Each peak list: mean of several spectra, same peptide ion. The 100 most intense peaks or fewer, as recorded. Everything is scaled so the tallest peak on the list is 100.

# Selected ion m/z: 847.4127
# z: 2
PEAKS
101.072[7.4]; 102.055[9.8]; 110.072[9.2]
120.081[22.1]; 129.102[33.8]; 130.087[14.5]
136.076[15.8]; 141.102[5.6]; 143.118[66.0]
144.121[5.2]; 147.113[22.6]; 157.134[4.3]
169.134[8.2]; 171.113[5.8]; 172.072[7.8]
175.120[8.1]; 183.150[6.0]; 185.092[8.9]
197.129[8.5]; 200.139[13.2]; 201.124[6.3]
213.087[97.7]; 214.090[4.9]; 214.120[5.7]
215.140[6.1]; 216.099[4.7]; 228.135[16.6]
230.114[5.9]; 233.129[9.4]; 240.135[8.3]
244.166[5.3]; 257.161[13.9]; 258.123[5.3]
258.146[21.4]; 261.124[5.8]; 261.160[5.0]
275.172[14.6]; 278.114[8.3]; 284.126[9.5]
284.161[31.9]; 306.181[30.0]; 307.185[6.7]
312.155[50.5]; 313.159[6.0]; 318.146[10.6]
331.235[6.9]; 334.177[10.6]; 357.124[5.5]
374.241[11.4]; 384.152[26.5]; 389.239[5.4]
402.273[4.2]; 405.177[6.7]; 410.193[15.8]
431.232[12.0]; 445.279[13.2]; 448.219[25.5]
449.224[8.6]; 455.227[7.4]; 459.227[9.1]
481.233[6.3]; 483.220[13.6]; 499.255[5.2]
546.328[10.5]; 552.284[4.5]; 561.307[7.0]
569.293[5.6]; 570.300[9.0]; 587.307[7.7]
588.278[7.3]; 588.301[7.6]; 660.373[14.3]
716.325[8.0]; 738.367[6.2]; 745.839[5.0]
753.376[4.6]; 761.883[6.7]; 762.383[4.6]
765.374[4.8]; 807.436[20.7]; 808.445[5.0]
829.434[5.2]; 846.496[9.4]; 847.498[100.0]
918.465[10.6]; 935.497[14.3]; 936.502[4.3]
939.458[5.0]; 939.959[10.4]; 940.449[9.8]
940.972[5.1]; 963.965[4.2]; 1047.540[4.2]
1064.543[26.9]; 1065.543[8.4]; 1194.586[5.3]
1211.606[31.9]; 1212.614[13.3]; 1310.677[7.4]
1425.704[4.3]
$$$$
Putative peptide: [Carbamyl]-GAPDVFEQFNTAVQK
Match probability: 0.99
Mods: carbamylation on the N-terminus; Matched intensity: 41%; From protein: Leucine-responsive regulatory protein (lrp, P0ACJ0); Location: 85-99; Order taken from the database: G1-A2
Fragment assignments: PDV internal (312.16) | y1-H2O (129.10) | y10 (1211.61) | y9 (1064.54) | b4 (384.15) | y1 (147.11) | immonium F (120.08) | y2-NH3 (258.15) | y7 (807.44) | y2 (275.17) | y1-NH3 (130.09) | y8 (935.50) | y6 (660.37) | y2-H2O (257.16) | b5 (483.22) | y10 iso1 (1212.61) | y4 (445.28) | y3 (374.24) | y8-NH3 (918.47) | y5 (546.33) | immonium E (102.06) | APD internal (284.13) | PDVF internal (459.23) | y9 iso1 (1065.54) | PDVFEQ internal (716.33) | b2 (172.07) | a5 (455.23) | immonium Q (101.07) | y11 (1310.68) | y13^2 (761.88) | FEQ internal (405.18) | PDV internal iso1 (313.16) | y10-NH3 (1194.59) | y7 iso1 (808.45) | y13^2 iso1 (762.38) | y13-NH3^2 (753.38) | y12 (1425.70) | y8 iso1 (936.50)

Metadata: Organism of origin: Escherichia coli. Tandem mass spectra were obtained by HCD.